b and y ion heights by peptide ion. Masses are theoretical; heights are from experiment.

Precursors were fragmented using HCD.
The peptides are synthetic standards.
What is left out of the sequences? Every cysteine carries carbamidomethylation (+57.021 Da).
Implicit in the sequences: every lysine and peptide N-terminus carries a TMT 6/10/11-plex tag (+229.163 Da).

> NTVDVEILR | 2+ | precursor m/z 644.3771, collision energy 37
175.119	96	y1
288.203	10	y2
344.213	19	b1
401.287	24	y3
445.261	18	b2
544.329	13	b3
629.398	75	y5
659.356	100	b4
744.425	20	y6
758.425	35	b5
843.493	14	y7
887.467	94	b6
944.541	18	y8
1000.551	24	b7

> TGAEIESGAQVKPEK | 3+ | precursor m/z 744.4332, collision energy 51
331.218	21	b1
376.276	39	y1
388.239	31	b2
459.276	39	b3
505.318	7	y2
588.319	100	b4
602.371	44	y3
701.403	23	b5
830.446	16	b6
917.478	8	b7
974.499	15	b8
1045.536	7	b9
1173.595	4	b10

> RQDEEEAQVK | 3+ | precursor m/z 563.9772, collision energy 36
315.182	100	b3++
376.276	67	y1
379.703	16	b4++
386.271	3	b1
444.225	31	b5++
475.344	63	y2
508.746	68	b6++
544.265	36	b7++
603.403	30	y3
608.294	58	b8++
629.357	4	b3
657.828	12	b9++
674.440	32	y4
758.399	16	b4
803.482	12	y5
887.442	5	b5
932.525	5	y6
1016.485	11	b6
1061.568	17	y7
1087.522	10	b7
1215.580	10	b8

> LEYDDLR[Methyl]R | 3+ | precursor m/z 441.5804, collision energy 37
173.121	28	y2++
175.119	46	y1
229.664	100	y3++
287.177	22	y4++
343.254	17	b1
344.690	2	y5++
345.236	10	y2
426.222	7	y6++
458.320	1	y3
472.297	31	b2
490.743	4	y7++
574.811	3	b7++
635.360	6	b3
750.387	13	b4
865.414	17	b5
978.498	1	b6